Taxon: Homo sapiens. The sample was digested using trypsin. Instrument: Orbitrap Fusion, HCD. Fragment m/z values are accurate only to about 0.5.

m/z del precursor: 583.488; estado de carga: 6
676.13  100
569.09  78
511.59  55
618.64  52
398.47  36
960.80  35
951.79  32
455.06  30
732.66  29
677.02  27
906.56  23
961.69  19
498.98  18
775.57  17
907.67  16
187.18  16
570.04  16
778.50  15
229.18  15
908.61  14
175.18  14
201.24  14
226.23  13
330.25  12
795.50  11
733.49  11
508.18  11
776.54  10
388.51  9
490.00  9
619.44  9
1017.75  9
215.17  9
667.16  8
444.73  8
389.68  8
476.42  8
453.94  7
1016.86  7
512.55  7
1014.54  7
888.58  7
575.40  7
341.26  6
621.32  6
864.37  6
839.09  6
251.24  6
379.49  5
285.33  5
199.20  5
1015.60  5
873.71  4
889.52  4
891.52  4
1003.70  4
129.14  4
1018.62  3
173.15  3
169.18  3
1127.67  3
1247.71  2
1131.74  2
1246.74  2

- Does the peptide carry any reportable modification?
  Nope.

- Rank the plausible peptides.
  KPHIVISMPQDFRPVSSIIDVDILPETHRR (prob. 99%)

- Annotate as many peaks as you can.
  676.13 y11 2+
569.09 y9 2+
511.59 y8 2+
618.64 y10 2+
398.47 y6 2+
960.80 b17 2+
951.79 b17-H2O 2+
455.06 y7 2+
732.66 y12 2+
906.56 b8
775.57 b7
907.67 b8 isotope
778.50 y6-NH3
908.61 y7
175.18 y1
226.23 b2
795.50 y6
776.54 b7 isotope
388.51 b7 2+
476.42 b4
453.94 b8 2+
888.58 b8-H2O
575.40 b5
285.33 y4 2+
873.71 b15 2+
891.52 y7-NH3
1131.74 b10
1246.74 b11

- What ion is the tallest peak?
  The peak at m/z 676.13 is the ion y11 2+, which here means the last 11 residues (DVDILPETHRR), charge 2+.

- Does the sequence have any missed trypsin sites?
  1 (after R29).

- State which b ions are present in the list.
  b2, b4, b5, b7, b8, b10, b11, b15 and b17.